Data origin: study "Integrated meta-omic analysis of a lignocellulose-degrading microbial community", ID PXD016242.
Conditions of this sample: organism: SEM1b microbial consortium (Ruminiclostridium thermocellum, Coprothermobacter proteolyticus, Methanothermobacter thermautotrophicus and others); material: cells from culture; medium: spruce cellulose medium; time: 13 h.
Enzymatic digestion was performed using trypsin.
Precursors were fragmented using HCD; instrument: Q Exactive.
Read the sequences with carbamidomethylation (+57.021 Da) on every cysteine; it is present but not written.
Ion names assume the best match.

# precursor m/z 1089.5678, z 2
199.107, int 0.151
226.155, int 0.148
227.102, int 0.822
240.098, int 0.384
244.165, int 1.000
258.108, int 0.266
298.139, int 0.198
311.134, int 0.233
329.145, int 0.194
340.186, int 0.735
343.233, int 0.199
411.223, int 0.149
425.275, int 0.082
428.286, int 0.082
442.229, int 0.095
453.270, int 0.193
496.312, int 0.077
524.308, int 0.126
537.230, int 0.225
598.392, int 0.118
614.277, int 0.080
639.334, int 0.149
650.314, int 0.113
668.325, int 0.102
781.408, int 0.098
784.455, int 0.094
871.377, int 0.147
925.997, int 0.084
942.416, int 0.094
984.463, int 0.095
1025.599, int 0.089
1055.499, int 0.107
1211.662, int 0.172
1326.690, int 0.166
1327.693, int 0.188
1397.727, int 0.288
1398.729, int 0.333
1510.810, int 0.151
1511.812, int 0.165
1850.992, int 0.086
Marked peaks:
244.165 → y2
343.233 → y3
598.392 → y6
784.455 → y8
1025.599 → y10
1211.662 → y12
1326.690 → y13
1850.992 → y18
925.997 → y18++
226.155 → y2-H2O
240.098 → b2-NH3
311.134 → b3-NH3
258.108 → internal-ADA
329.145 → internal-ADAA
442.229 → internal-ELQA
1327.693 → y13 isotope
Match: QQAPNLLSDGELQADAALVPK (prob. 0.90)
Modified residues: none; Monoisotopic mass: 2177.1328 Da; Error: -5.4 ppm; Intensity explained: 42%; Cleavages seen: 8 of 20; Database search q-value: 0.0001; Protein match: Phosphate acetyltransferase (pta, F4LVK8); Measured neutral mass: 2177.121 Da; Order not fixed by the main ion series: Q1-A3, P4-S8, G10-E11, L12-Q13, A14-D15, A16-L18, P20-K21